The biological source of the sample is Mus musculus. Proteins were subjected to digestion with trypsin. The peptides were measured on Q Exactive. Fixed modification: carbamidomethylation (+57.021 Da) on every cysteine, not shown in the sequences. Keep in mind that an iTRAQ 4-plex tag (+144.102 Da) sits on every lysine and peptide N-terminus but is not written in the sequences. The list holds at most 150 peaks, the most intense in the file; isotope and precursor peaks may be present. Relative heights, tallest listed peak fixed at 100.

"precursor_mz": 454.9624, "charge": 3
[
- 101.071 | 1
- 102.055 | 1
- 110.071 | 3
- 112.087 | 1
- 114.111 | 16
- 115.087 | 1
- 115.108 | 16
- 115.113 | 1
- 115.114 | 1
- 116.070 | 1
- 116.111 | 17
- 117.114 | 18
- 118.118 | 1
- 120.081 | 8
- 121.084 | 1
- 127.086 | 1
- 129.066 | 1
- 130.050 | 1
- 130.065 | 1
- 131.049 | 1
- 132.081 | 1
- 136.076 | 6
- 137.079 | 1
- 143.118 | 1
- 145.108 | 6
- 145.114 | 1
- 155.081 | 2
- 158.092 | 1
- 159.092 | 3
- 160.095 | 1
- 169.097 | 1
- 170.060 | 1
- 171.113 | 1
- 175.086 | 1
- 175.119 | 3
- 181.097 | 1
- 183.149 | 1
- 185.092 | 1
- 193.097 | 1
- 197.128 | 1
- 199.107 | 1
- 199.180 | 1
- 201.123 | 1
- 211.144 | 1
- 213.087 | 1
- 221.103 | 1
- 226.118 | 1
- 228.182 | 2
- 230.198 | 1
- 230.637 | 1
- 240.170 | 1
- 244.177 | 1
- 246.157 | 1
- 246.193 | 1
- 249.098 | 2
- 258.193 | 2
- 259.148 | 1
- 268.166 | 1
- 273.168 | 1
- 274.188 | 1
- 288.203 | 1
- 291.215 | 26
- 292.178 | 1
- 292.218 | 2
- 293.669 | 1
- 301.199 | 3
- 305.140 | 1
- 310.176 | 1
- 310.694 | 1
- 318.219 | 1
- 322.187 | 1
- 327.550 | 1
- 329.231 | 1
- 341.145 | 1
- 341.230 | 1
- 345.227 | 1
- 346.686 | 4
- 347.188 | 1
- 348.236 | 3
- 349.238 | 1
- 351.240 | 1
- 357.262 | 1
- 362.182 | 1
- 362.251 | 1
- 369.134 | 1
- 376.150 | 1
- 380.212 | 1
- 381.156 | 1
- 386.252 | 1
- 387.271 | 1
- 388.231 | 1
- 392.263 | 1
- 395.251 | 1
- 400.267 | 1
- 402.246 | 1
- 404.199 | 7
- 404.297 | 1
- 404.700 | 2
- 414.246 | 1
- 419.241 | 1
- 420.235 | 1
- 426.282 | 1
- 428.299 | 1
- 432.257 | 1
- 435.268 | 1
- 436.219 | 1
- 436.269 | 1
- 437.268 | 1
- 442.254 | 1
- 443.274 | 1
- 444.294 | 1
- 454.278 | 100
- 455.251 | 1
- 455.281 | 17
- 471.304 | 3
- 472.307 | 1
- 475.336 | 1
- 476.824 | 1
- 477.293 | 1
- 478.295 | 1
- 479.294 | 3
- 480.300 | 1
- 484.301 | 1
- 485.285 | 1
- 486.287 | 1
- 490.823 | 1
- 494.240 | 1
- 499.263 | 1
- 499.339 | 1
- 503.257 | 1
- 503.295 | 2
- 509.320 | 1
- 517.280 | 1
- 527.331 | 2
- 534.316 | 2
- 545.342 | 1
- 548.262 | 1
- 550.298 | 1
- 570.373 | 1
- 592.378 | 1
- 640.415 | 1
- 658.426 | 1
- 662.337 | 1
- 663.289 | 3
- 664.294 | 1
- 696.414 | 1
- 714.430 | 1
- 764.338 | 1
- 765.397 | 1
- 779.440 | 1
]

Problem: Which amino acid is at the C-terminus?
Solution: The residue is lysine (K).

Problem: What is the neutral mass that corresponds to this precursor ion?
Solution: In daltons, 1361.865, from (m/z − 1.00728) × 3.

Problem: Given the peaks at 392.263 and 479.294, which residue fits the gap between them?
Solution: With a residue mass of 87.032, serine (S) matches the gap of 87.031.

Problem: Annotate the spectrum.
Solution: 291.215 [y1 +K]; 392.263 [y2 +T]; 479.294 [y3 +S]; 592.378 [y4 +L]; 258.193 [b1 +L]; 357.262 [b2 +V]; 444.294 [b3 +S]; 545.342 [b4 +T]; 658.426 [b5 +L]; 274.188 [y1-NH3]; 426.282 [b3-H2O]; 527.331 [b4-H2O]; 640.415 [b5-H2O]; 230.198 [a1]; 145.108 [intact tag]; 114.111 [reporter ion]; 115.108 [reporter ion]; 115.113 [reporter ion]; 115.114 [reporter ion]; 116.111 [reporter ion]; 117.114 [reporter ion]; 118.118 [reporter ion isotope]; 292.218 [y1 isotope]; 480.300 [y3 isotope]

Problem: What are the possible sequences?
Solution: {"LVSTLLLSTK": "99%"}